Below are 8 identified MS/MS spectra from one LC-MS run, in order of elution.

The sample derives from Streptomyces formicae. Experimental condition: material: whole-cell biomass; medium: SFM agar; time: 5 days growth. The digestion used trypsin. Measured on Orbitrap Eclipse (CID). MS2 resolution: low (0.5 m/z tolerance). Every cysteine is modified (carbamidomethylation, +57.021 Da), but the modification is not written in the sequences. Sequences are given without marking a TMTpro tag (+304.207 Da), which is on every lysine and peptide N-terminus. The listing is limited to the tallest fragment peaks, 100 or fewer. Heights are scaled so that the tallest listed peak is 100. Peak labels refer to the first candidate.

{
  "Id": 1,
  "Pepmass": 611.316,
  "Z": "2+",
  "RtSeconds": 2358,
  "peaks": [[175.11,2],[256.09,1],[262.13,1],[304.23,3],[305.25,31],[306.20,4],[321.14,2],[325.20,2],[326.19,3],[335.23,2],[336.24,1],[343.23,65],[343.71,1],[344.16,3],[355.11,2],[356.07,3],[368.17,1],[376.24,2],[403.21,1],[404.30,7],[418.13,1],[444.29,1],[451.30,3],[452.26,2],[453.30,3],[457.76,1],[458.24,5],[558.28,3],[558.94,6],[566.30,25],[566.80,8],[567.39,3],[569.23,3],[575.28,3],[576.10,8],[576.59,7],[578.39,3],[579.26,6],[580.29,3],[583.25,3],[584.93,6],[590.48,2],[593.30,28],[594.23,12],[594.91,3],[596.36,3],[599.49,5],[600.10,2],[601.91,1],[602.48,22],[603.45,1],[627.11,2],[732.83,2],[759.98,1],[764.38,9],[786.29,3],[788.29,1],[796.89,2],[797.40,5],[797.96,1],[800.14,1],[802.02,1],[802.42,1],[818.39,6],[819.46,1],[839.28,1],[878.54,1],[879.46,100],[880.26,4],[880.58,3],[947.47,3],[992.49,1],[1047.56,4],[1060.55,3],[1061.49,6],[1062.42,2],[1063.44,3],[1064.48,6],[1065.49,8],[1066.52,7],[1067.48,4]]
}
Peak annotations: y(3) = 343.23; y(4) = 458.24; y(7) = 818.39; b(1) = 404.30; b(4) = 764.38; b(5) = 879.46; b(7) = 1047.56; y(3)-H2O = 325.20; y(3)-NH3 = 326.19; y(5)-H2O = 569.23; precursor-H2O²⁺ = 602.48; y(7) 13C = 819.46
Ranked matches:
#1 VCAEDPAR, probability 95%
Modifications: only the fixed ones
Explained intensity: 44%
From protein: Biotin-dependent 3-methylcrotonyl-coenzyme A carboxylase alpha1 subunit (KY5_2917, A0A291Q8X4)
Location: 341-348

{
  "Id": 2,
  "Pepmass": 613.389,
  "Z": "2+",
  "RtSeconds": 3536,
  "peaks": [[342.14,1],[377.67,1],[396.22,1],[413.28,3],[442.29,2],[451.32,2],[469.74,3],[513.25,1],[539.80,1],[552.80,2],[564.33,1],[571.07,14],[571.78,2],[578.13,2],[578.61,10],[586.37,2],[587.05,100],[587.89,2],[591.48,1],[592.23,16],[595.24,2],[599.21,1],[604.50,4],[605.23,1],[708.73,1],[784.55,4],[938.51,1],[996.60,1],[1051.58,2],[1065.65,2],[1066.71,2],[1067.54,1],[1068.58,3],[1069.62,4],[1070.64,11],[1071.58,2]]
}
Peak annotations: y(8) = 784.55; b(1) = 442.29; b(6)²⁺ = 413.28; b(7)²⁺ = 469.74; precursor-H2O²⁺ = 604.50
Ranked matches:
#1 HAAVAALLR, probability 90%
Modifications: only the fixed ones
Explained intensity: 7%
From protein: sulfate adenylyltransferase (KY5_6342c, A0A291QHS1)
Location: 144-152

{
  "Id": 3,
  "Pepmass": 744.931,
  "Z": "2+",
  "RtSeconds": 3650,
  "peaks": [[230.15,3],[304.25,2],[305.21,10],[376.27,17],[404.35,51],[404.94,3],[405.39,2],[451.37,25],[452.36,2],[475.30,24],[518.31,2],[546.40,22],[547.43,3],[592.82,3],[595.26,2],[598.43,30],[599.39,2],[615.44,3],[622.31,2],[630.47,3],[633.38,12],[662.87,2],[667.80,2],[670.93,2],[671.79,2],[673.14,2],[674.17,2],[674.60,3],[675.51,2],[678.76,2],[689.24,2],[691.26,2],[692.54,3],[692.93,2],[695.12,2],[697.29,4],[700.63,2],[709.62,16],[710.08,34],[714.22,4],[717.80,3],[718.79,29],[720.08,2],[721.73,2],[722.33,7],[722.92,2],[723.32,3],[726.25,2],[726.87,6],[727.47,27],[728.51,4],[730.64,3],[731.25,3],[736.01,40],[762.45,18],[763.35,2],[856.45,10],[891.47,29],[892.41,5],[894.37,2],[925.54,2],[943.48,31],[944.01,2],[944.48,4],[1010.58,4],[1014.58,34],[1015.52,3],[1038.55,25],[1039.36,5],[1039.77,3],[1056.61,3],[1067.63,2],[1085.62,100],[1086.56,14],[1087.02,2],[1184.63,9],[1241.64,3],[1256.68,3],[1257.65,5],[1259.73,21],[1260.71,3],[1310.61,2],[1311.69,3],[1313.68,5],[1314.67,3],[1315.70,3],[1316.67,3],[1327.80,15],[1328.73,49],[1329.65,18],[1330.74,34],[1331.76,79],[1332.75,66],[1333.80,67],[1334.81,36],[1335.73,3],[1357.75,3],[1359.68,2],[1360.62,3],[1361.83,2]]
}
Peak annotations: y(1) = 451.37; y(2) = 598.43; y(3) = 727.47; y(4) = 856.45; y(5) = 943.48; y(6) = 1014.58; y(7) = 1085.62; b(1) = 404.35; b(2) = 475.30; b(3) = 546.40; b(4) = 633.38; b(5) = 762.45; b(6) = 891.47; b(7) = 1038.55; y(5)-H2O = 925.54; y(7)-H2O = 1067.63; b(4)-H2O = 615.44; a(1) = 376.27; a(7) = 1010.58; precursor-H2O²⁺ = 736.01; y(1) 13C = 452.36; b(3) 13C = 547.43; y(2) 13C = 599.39; y(3) 13C = 728.51; b(5) 13C = 763.35; b(6) 13C = 892.41; y(6) 13C = 1015.52; b(7) 13C = 1039.36; y(7) 13C = 1086.56
Ranked matches:
#1 VAASEEFK, probability 99%
Modifications: only the fixed ones
Explained intensity: 46%
From protein: Serine hydroxymethyltransferase (glyA, A0A291QG22)
Location: 276-283

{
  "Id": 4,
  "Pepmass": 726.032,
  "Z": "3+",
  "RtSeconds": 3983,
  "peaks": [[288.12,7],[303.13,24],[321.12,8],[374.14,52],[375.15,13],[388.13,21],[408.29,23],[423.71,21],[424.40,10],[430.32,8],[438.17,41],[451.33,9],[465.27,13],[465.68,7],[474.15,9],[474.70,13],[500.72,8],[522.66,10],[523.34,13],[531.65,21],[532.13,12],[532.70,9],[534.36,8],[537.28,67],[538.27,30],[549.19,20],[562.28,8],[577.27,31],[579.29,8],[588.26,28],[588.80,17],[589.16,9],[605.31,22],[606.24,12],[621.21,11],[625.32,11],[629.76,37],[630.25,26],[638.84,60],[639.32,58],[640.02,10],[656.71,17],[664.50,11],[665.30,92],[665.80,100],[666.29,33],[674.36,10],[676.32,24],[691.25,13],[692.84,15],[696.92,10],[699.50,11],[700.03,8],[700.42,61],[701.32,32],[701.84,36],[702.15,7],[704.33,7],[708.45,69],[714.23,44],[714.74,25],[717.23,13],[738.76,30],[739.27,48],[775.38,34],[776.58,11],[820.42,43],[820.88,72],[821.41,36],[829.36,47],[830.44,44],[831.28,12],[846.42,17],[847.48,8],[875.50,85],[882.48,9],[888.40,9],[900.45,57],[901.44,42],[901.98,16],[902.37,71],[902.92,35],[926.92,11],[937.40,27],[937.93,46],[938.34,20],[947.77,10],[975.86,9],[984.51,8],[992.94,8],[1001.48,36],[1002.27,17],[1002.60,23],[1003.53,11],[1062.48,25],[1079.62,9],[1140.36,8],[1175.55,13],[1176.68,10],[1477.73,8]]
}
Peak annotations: y(2) = 303.13; y(3) = 374.14; y(4) = 537.28; y(5) = 700.42; y(6) = 829.36; y(7) = 900.45; y(8) = 1001.48; y(11)²⁺ = 665.80; b(3) = 562.28; b(5) = 676.32; b(6) = 775.38; b(7) = 846.42; b(9) = 1062.48; b(9)²⁺ = 532.13; b(10) = 1175.55; b(10)²⁺ = 588.26; b(11)²⁺ = 638.84; b(12)²⁺ = 674.36; b(13)²⁺ = 739.27; b(14)²⁺ = 820.88; b(15)²⁺ = 902.37; b(16)²⁺ = 937.93; y(8)-NH3 = 984.51; b(10)-H2O²⁺ = 579.29; a(3) = 534.36; y(3) 13C = 375.15; y(4) 13C = 538.27; b(7) 13C = 847.48; y(7) 13C = 901.44; b(10) 13C = 1176.68
Ranked matches:
#1 AGEGGVATDLTAEYYAQR, probability 99%
Modifications: only the fixed ones
Explained intensity: 42%
From protein: 2,4-dienoyl-CoA reductase [NADPH] (KY5_1781c, A0A291Q514)
Location: 29-46

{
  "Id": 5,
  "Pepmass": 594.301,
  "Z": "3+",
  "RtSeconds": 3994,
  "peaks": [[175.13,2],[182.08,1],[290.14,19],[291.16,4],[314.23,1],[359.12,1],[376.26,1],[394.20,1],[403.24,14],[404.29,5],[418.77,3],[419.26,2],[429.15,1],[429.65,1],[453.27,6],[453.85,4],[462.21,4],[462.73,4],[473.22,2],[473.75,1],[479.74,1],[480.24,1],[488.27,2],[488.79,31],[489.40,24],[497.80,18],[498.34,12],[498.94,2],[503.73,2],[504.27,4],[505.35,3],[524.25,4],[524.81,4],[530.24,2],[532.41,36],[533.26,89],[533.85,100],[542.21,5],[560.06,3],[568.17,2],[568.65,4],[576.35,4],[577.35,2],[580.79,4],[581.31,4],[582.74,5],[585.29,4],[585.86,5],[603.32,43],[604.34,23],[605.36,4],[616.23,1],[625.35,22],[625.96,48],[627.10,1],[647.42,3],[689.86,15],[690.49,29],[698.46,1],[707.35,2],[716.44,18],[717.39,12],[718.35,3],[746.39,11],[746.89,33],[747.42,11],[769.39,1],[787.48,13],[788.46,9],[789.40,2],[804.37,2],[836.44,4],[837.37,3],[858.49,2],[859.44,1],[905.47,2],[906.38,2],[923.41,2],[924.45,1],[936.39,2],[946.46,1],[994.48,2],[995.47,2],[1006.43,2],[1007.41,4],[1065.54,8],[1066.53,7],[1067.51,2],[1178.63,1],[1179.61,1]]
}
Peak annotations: y(1) = 175.13; y(2) = 290.14; y(3) = 403.24; y(4) = 532.41; y(5) = 603.32; y(6) = 716.44; y(7) = 787.48; y(8) = 858.49; b(5) = 836.44; b(7) = 994.48; b(7)²⁺ = 497.80; b(8) = 1065.54; b(8)²⁺ = 533.26; b(9) = 1178.63; b(10)²⁺ = 625.35; b(11)²⁺ = 689.86; b(12)²⁺ = 746.39; y(5)-H2O = 585.29; b(7)-H2O²⁺ = 488.79; b(8)-H2O²⁺ = 524.25; b(9)-H2O²⁺ = 580.79; y(3) 13C = 404.29; y(5) 13C = 604.34; y(8) 13C = 859.44; b(9) 13C = 1179.61
Ranked matches:
#1 AESDESAALAELDR, probability 99%
Modifications: only the fixed ones
Explained intensity: 48%
From protein: Uncharacterized protein (KY5_1143c, A0A291Q353)
Location: 1023-1036

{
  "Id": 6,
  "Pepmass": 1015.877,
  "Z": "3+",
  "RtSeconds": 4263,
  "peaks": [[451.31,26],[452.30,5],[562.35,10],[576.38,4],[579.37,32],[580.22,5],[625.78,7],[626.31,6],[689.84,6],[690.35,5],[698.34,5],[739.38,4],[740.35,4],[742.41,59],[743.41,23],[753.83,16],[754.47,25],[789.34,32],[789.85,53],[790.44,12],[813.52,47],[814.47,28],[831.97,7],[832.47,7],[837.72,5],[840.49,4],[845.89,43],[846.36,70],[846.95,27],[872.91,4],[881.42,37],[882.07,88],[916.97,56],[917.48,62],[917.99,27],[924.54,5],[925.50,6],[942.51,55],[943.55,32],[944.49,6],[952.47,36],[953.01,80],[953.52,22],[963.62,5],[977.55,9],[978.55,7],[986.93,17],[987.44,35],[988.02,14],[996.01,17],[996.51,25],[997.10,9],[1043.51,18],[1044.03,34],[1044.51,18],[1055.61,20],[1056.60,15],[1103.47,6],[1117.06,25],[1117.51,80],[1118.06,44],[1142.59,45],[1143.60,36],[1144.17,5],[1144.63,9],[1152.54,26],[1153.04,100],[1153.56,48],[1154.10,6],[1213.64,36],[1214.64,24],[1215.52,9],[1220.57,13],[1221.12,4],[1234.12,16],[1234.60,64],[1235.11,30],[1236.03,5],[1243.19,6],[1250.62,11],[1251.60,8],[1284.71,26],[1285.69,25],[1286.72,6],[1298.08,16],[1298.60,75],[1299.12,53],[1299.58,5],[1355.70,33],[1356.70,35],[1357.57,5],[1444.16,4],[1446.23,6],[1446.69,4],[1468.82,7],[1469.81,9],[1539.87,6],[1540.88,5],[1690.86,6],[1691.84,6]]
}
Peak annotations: y(1) = 451.31; y(2) = 579.37; y(3) = 742.41; y(4) = 813.52; y(5) = 942.51; y(6) = 1055.61; y(7) = 1142.59; y(8) = 1213.64; y(9) = 1284.71; y(10) = 1355.70; y(11) = 1468.82; y(12) = 1539.87; y(18)²⁺ = 1103.47; b(3) = 576.38; b(4) = 739.38; b(5) = 840.49; b(6) = 977.55; b(9) = 1250.62; b(9)²⁺ = 625.78; b(10)²⁺ = 689.84; b(11)²⁺ = 753.83; b(12)²⁺ = 789.85; b(13) = 1690.86; b(13)²⁺ = 846.36; b(14)²⁺ = 881.42; b(15)²⁺ = 917.48; b(16)²⁺ = 952.47; b(17)²⁺ = 996.01; b(19)²⁺ = 1117.51; b(20)²⁺ = 1153.04; b(21)²⁺ = 1234.60; b(22)²⁺ = 1298.60; y(2)-NH3 = 562.35; y(5)-H2O = 924.54; y(5)-NH3 = 925.50; b(17)-H2O²⁺ = 986.93; b(18)-H2O²⁺ = 1043.51; y(1) 13C = 452.30; y(2) 13C = 580.22; y(3) 13C = 743.41; y(4) 13C = 814.47; y(5) 13C = 943.55; b(6) 13C = 978.55; y(6) 13C = 1056.60; y(7) 13C = 1143.60; y(8) 13C = 1214.64; b(9) 13C = 1251.60; y(9) 13C = 1285.69; y(12) 13C = 1540.88; b(13) 13C = 1691.84
Ranked matches:
#1 SAIYTHSADQQAIAAASLEAYQK, probability 99%
Modifications: only the fixed ones
Explained intensity: 57%
From protein: Peptide methionine sulfoxide reductase MsrA (msrA, A0A291QEF7)
Location: 139-161

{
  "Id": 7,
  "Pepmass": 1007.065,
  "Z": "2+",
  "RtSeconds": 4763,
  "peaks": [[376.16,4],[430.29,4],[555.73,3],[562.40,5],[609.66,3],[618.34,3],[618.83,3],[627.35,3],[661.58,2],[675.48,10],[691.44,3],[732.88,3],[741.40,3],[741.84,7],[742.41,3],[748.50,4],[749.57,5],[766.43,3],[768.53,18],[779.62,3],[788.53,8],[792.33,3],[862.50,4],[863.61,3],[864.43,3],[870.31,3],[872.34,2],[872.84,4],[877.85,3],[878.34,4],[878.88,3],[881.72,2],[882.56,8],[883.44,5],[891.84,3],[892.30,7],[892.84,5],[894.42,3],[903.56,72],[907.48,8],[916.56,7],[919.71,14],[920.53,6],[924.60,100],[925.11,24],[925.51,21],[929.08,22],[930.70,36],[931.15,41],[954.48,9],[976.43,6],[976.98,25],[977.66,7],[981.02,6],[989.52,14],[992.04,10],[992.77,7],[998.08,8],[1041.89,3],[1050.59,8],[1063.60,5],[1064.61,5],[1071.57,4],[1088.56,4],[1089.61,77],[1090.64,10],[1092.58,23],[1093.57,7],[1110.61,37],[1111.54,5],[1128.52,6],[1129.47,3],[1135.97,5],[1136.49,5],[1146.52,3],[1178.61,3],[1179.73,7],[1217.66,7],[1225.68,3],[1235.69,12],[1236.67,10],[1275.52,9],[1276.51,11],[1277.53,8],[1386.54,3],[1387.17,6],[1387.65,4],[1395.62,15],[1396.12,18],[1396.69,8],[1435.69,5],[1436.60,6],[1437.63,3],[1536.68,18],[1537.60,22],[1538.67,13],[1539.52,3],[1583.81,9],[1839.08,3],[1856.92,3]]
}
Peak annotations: y(4) = 430.29; y(9) = 924.60; y(11) = 1110.61; y(12) = 1225.68; b(1) = 376.16; b(2) = 562.40; b(3) = 675.48; b(4) = 788.53; b(5) = 903.56; b(7) = 1089.61; b(8) = 1146.52; b(9) = 1217.66; b(12) = 1583.81; b(15) = 1839.08; y(9)-NH3 = 907.48; y(11)-H2O = 1092.58; b(7)-H2O = 1071.57; precursor-H2O²⁺ = 998.08; b(7) 13C = 1090.64; y(11) 13C = 1111.54
Ranked matches:
#1 AWLLDADGAPLRPSAR, probability 99%
Modifications: only the fixed ones
Explained intensity: 39%
From protein: Peroxynitrite isomerase (KY5_1368, A0A291Q4F7)
Location: 73-88

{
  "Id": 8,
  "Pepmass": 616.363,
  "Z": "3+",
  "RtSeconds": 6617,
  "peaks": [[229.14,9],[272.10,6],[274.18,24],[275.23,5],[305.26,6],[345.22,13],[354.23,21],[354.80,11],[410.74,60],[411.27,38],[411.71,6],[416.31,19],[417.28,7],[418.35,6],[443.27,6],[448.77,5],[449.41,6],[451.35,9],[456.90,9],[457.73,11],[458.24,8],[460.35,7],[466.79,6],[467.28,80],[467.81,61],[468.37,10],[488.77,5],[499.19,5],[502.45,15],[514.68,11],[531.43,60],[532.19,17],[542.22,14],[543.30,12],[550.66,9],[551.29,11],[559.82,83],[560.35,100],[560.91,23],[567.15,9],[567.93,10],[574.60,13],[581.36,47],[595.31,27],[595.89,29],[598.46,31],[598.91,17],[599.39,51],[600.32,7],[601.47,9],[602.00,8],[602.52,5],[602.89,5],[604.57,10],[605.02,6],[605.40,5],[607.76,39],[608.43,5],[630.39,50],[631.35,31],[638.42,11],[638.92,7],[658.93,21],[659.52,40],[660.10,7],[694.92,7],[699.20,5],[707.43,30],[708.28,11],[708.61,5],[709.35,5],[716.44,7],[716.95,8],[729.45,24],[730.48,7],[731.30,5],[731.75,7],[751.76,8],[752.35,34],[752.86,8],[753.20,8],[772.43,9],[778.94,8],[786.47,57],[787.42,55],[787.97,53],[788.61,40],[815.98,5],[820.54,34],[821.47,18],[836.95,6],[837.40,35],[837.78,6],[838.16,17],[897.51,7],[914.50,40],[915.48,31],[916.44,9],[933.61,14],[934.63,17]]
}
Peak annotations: y(2) = 274.18; y(3) = 345.22; y(4) = 416.31; y(6) = 630.39; y(7) = 729.45; y(8) = 786.47; y(9) = 914.50; y(9)²⁺ = 457.73; b(3) = 560.35; b(4) = 707.43; b(5) = 820.54; b(6) = 933.61; b(8)²⁺ = 559.82; b(10)²⁺ = 658.93; b(11)²⁺ = 716.44; b(12)²⁺ = 752.35; b(14)²⁺ = 837.40; y(9)-NH3 = 897.51; b(7)²⁺ or y(5) = 531.43; y(4) 13C = 417.28; b(4) 13C = 708.28; y(7) 13C = 730.48; b(5) 13C = 821.47
Ranked matches:
#1 LAAM(ox)LLQGVVDAAVR, probability 99%
Modifications: oxidation on M4
Explained intensity: 36%